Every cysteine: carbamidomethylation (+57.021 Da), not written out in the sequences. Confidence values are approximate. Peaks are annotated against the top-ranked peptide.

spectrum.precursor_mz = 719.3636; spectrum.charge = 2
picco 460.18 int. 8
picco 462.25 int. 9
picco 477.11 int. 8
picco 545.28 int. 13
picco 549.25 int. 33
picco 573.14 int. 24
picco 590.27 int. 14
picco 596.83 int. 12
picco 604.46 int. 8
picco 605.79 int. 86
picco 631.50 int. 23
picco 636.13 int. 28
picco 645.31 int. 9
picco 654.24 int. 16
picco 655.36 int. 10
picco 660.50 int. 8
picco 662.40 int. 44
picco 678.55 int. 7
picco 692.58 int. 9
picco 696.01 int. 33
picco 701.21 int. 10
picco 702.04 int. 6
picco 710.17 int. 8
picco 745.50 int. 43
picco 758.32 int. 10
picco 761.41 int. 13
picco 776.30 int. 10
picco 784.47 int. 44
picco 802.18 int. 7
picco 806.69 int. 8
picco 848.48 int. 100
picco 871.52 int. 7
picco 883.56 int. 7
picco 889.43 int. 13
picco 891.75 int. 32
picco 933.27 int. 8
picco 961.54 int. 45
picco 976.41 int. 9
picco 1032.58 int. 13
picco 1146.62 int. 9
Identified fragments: y4 462.25 | y5 +S 549.25 | y6 +L 662.40 | y7 +V 761.41 | y8 +S 848.48 | y9 +I 961.54 | y10 +A 1032.58 | y11 +N 1146.62 | b5 477.11 | b6 +I 590.27 | b8 +SV 776.30 | b9 +L 889.43 | b10 +S 976.41 | y6-17 645.31 | b5-17 460.18 | b8-18 758.32 | b9-18 871.52 | precursor-18(2+) 710.17
Interpretation: GAYNAISVLSDEAK (high)
Modified residues: none
Elemental formula: C62H100N16O23
Error: -1.4 ppm
Intensity explained: 45%
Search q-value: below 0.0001
Protein match: L-threonine dehydratase biosynthetic IlvA (ilvA, Q99SJ1)
Residues whose order the peaks leave open: G1-Y3, D11-K14

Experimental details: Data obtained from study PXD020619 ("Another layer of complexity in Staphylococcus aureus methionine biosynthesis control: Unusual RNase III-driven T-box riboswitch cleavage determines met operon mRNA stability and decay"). Source species: Staphylococcus aureus subsp. aureus str. Newman. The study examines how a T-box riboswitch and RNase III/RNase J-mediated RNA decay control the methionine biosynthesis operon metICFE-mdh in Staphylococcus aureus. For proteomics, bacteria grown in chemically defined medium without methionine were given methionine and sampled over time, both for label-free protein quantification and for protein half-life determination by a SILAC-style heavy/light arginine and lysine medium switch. The digesting enzyme was trypsin. Which fragmentation method? CID. Expect fragment mass errors of up to 0.5 m/z.